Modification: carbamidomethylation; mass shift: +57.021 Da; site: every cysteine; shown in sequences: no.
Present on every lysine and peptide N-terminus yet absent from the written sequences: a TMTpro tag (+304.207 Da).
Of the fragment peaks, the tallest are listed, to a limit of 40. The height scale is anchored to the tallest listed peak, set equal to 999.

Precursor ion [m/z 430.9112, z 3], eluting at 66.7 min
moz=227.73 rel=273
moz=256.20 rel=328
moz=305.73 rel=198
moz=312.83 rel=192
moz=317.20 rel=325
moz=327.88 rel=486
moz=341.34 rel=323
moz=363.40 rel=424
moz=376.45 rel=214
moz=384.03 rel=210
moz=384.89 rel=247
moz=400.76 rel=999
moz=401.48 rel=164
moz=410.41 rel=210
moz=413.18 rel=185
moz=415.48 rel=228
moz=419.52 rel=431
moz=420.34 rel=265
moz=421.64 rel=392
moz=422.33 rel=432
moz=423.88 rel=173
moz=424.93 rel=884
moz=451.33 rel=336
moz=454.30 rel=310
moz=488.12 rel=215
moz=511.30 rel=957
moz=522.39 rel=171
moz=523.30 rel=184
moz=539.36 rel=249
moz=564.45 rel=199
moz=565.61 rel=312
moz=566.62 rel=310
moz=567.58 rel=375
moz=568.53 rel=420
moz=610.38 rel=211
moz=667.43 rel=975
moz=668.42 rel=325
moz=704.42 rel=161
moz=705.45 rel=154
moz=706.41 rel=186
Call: AYAGLGHAAR (secure)
Modified residues: only the fixed ones; Calculated monoisotopic mass: 1289.7165 Da; Precursor error: -3.7 ppm; Cleavages seen: 7 of 9; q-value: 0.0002; Protein: Tetratricopeptide repeat protein 28 (TTC28, Q96AY4); Location: 436-445; Organism: Homo sapiens
Fragment matches: 667.43 b4+, 511.30 y5+, 424.93 precursor-H2O+++, 419.52 b6++, 256.20 y5++, 317.20 y3+, 668.42 b4+ M+1, 341.34 y7++, 454.30 y4+, 539.36 b2+, 488.12 b7++, 610.38 b3+, 410.41 b6-H2O++, 312.83 y6++, 523.30 b8++

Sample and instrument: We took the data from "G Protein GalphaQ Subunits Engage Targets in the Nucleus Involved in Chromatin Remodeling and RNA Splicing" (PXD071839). organism=Homo sapiens. Sample conditions: strain: HEK293A; material: cells; extract: streptavidin pulldown of biotinylated proteins; multiplexed conditions: Galphaq(Q209L)-TurboID, Galphaq(wild type)-TurboID, TurboID-CaaX control. The enzyme used for digestion was trypsin. Acquired on Orbitrap Fusion with CID. Fragments were measured at unit resolution, so match them within 0.5 m/z.